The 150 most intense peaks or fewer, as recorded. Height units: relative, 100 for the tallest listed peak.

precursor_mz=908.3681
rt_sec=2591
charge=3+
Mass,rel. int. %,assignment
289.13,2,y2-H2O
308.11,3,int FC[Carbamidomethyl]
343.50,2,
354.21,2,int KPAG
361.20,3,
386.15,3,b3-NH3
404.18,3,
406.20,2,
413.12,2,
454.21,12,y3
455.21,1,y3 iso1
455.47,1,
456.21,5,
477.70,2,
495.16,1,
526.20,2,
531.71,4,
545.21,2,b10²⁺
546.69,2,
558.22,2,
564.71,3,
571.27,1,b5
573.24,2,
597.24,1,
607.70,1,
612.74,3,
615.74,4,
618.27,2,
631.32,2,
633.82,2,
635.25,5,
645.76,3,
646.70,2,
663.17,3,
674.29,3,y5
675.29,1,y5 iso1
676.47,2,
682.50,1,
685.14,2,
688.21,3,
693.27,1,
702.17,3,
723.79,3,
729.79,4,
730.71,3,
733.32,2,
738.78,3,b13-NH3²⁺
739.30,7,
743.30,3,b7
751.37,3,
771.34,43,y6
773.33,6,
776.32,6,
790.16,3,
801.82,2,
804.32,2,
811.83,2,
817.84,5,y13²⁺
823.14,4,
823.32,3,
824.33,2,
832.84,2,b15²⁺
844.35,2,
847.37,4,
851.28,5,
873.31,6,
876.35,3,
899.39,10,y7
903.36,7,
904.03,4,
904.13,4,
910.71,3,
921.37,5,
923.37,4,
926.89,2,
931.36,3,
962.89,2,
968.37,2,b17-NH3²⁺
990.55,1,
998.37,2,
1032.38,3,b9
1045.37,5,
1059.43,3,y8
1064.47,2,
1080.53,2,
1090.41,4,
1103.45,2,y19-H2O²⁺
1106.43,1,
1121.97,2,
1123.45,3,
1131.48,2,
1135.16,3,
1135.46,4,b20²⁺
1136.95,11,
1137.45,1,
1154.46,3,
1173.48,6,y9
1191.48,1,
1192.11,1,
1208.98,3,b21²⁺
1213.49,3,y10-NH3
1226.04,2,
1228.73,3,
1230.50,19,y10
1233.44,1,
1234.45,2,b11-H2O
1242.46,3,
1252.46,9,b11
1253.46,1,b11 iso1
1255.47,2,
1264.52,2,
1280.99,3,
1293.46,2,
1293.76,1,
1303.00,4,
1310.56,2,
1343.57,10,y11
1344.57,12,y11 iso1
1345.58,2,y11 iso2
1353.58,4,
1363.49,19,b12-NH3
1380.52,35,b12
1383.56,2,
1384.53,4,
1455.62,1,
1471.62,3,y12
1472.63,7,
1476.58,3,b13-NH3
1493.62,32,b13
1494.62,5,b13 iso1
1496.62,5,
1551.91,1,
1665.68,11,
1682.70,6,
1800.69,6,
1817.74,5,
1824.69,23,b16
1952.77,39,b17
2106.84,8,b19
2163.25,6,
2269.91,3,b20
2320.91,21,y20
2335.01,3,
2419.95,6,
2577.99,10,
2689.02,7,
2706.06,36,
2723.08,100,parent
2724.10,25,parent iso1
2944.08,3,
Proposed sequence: C[Carbamidomethyl]NKPAGDEC[Carbamidomethyl]GYQLGNC[Carbamidomethyl]QPGYFC[Carbamidomethyl]K
Match confidence: secure
Modified residues: carbamidomethylation on C1, carbamidomethylation on C9, carbamidomethylation on C16 and carbamidomethylation on C22
Elemental formula: C113H167N33O38S4
Explained intensity: 57%
From protein: Putative keratin-associated protein (A0A8K1W198)
Location: 133-155
Observed mass: 2722.082 Da

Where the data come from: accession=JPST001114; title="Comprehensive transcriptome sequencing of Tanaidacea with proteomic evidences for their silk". Biological source: Zeuxo ezoensis. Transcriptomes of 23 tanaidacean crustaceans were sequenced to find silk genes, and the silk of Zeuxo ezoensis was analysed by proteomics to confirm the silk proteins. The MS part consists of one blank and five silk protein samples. Proteins were cut into peptides with trypsin. Acquisition was done on timsTOF Pro.